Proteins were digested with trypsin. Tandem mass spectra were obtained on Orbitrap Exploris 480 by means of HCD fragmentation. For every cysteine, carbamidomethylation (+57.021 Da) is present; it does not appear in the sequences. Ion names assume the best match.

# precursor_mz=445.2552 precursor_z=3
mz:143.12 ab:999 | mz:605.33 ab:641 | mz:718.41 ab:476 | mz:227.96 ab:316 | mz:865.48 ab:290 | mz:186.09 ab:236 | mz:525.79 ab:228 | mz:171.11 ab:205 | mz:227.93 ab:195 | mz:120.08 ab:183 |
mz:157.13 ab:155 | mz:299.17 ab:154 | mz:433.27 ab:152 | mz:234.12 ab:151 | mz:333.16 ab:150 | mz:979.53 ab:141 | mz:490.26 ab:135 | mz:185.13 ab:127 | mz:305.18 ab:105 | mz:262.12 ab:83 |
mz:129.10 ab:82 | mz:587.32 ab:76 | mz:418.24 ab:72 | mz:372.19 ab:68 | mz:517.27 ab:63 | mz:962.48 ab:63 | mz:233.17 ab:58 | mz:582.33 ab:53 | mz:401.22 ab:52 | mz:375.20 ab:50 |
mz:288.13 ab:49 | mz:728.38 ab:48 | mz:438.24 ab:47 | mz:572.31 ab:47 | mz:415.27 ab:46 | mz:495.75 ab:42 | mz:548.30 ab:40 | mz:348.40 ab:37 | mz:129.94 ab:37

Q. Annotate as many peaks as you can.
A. 305.18 = y3, 433.27 = y4, 548.30 = y5, 605.33 = y6, 718.41 = y7, 865.48 = y8, 979.53 = y9, 490.26 = y9^2, 525.79 = y10^2, 582.33 = y11^2, 171.11 = b2, 129.10 = y1-H2O, 415.27 = y4-H2O, 587.32 = y6-H2O, 962.48 = y9-NH3, 517.27 = y10-NH3^2, 143.12 = a2, 157.13 = int. LA-CO, 185.13 = int. LA, 186.09 = int. AN, 234.12 = int. NF-CO, 262.12 = int. NF, 299.17 = int. LAN, 333.16 = int. ANF, 372.19 = int. GDKA, 375.20 = int. NFL, 120.08 = imm F

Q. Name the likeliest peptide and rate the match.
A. {"GLLANFLGDKASK": "near certain, 99%"}

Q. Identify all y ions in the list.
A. y3, y4, y5, y6, y7, y8, y9, y10 and y11.

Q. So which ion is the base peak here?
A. m/z 143.12, ion a2, the first 2 residues (GL), charge 1+, minus CO.

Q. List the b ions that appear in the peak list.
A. b2.

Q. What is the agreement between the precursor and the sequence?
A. The mass error is +2.7 ppm, as the calculated m/z is 445.2540.